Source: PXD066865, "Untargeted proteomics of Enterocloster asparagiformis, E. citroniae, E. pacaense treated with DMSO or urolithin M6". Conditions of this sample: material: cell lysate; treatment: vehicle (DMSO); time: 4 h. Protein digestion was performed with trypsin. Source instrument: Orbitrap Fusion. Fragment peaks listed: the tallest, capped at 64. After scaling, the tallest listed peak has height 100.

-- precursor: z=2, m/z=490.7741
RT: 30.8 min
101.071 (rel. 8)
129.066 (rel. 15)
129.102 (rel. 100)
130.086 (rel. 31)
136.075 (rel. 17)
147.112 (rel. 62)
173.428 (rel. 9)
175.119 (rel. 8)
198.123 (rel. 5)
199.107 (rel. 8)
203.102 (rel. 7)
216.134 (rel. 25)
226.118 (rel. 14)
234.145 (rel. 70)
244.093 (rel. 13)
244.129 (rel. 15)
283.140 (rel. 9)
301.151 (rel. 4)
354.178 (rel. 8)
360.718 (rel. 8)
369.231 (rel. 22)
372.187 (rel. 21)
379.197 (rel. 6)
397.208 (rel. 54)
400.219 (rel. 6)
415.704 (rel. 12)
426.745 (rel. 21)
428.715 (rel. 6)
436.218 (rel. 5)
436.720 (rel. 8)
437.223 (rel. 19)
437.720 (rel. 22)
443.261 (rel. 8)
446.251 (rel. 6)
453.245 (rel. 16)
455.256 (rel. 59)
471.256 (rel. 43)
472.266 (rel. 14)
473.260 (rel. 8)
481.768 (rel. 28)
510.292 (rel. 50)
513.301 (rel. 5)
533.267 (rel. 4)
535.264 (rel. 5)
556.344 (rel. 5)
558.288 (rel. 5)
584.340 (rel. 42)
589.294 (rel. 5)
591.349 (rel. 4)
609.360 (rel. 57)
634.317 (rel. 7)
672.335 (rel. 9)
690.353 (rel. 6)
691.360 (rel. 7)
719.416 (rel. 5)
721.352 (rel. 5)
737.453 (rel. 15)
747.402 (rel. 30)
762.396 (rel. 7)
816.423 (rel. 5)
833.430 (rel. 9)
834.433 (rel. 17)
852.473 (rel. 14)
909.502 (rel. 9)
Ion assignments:
101.071	a2
129.066	b2
129.102	y1-H2O
130.086	y1-NH3
136.075	imm Y
147.112	y1
216.134	y2-H2O
234.145	y2
244.093	b3
244.129	int(DK)
301.151	int(GDK)
354.178	b4-H2O
360.718	y6-NH3^2
369.231	y6^2
372.187	b4
379.197	y3-H2O
397.208	y3
400.219	int(GDKV)
426.745	y7^2
443.261	a5
446.251	y8-H2O^2
453.245	b5-H2O
455.256	y8^2
471.256	b5
481.768	prec-H2O^2
510.292	y4
556.344	a6
584.340	b6
591.349	y5-H2O
609.360	y5
737.453	y6
747.402	b7
816.423	b8-H2O
834.433	b8
909.502	y8
Peptide: AGDKVIYSK
Conf.: 99%
Chemical formula: C44H73N11O14
Monoisotopic mass: 979.5338 Da
Precursor mass error: -0.2 ppm
Share of listed intensity explained: 79%
Cleavages seen: 8 of 8
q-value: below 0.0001
Protein: Co-chaperonin GroES (groES, A0ABV1DBJ6)
Neutral mass: 979.534 Da